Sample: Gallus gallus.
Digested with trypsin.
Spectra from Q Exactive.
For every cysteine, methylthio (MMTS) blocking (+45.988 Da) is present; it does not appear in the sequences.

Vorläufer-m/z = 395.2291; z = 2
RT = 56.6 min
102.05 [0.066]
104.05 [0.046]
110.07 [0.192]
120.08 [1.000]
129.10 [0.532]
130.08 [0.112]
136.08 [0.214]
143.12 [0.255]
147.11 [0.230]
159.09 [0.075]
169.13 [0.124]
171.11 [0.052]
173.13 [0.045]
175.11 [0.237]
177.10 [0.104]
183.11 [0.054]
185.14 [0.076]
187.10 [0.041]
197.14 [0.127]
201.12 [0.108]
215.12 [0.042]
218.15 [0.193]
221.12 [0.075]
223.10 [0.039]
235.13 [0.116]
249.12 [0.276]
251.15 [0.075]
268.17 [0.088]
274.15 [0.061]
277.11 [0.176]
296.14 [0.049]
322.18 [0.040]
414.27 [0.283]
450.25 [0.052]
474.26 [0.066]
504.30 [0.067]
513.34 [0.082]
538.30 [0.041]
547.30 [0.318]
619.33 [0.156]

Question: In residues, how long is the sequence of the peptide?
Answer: 7 residues.

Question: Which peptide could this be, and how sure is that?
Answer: FEVPVAK
Estimated probability: 0.95
Close rivals: none

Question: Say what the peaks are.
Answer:
147.11  y1
218.15  y2
414.27  y4
513.34  y5
129.10  y1-H2O
201.12  y2-NH3
249.12  a2
268.17  int(PVA)
120.08  imm. F

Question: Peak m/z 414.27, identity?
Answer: The peak at m/z 414.27 is the ion y4, which here means the last 4 residues (PVAK), charge 1+.